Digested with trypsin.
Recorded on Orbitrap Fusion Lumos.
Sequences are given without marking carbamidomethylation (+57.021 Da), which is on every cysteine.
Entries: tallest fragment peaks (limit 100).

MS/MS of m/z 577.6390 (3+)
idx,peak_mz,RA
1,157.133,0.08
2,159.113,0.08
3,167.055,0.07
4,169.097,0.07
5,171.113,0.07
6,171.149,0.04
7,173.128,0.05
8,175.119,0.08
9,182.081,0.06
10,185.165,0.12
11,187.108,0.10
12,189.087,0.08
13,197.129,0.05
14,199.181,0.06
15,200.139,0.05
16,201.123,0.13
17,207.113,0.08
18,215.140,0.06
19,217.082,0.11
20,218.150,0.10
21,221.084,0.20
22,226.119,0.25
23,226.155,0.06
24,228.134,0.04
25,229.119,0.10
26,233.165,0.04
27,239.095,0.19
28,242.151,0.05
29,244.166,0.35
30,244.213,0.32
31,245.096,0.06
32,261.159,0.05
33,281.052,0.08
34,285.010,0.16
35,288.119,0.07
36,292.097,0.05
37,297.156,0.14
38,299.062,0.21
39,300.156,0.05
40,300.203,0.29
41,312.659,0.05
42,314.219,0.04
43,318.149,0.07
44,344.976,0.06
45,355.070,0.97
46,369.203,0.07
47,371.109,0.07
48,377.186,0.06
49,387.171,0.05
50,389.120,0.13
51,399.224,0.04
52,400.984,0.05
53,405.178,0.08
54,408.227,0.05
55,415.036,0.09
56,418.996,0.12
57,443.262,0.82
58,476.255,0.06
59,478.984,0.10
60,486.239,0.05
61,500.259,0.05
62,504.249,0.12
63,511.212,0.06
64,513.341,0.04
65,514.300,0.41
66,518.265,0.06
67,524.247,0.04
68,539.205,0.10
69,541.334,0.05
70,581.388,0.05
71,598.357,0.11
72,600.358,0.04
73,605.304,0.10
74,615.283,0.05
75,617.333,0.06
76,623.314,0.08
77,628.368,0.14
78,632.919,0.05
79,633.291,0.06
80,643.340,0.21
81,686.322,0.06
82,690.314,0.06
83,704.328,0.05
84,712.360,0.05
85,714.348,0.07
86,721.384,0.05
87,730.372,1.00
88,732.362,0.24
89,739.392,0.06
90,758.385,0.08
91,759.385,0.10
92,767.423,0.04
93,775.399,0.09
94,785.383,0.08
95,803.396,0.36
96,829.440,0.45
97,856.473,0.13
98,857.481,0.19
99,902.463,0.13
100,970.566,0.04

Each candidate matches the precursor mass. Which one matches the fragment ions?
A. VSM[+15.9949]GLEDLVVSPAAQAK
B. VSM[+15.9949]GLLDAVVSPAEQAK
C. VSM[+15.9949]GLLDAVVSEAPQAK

C fits best. Matches among the b and y ions: 4 for A, 10 for B and 12 for C.

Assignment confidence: 99%
Labelled peaks: [(218.150, "y2"), (443.262, "y4"), (514.300, "y5"), (643.340, "y6"), (730.372, "y7"), (829.440, "y8"), (187.108, "b2"), (504.249, "b5"), (617.333, "b6"), (732.362, "b7"), (803.396, "b8"), (902.463, "b9"), (200.139, "y2-H2O"), (201.123, "y2-NH3"), (712.360, "y7-H2O"), (169.097, "b2-H2O"), (486.239, "b5-H2O"), (714.348, "b7-H2O"), (785.383, "b8-H2O"), (159.113, "a2"), (476.255, "a5"), (775.399, "a8"), (288.119, "int. SEA"), (292.097, "int. SM[+15.9949]G"), (297.156, "int. APQ"), (300.156, "int. LDA"), (318.149, "int. M[+15.9949]GL"), (399.224, "int. GLLD"), (405.178, "int. SM[+15.9949]GL")]